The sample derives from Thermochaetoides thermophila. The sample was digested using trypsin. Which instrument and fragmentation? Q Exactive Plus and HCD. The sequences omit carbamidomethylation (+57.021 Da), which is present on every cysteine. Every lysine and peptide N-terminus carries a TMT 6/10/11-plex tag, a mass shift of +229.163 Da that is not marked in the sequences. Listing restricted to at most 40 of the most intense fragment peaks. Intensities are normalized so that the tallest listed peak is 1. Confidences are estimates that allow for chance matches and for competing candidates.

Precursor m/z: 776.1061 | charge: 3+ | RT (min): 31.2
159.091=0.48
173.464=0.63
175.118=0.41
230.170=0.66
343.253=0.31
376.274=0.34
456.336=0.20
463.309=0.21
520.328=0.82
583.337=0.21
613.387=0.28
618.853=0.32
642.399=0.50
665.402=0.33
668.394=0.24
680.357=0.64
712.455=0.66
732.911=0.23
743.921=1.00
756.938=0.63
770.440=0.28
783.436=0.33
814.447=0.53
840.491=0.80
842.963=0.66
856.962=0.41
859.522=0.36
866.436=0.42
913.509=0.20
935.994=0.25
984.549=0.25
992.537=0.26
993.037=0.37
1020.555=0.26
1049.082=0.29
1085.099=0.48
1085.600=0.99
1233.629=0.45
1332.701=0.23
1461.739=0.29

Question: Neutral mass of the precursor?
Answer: By the relation M = (m/z − 1.00728) × 3, M is 2325.296 Da.

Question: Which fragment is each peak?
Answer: y1 (175.118), y8 (840.491), y11^2 (756.938), y13^2 (842.963), y15^2 (935.994), y16^2 (992.537), b1 (343.253), b2 (456.336), b4 (642.399), b6 (814.447), b9^2 (743.921), b11^2 (856.962), b12^2 (913.509), b14^2 (984.549), b10-18^2 (783.436), precursor-17^3 (770.440), imm(W) (159.091), whole tag (230.170), y16^2 iso1 (993.037)

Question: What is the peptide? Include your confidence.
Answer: LLAN(deam)GDKWEPELAAAIR - 0.99

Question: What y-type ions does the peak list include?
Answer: y1, y8, y11, y13, y15 and y16.

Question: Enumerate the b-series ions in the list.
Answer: b1, b2, b4, b6, b9, b11, b12 and b14.

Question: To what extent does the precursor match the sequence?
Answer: The m/z calculates to 776.1106, so the error is -5.7 ppm.

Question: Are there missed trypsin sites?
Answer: 1, namely after K7.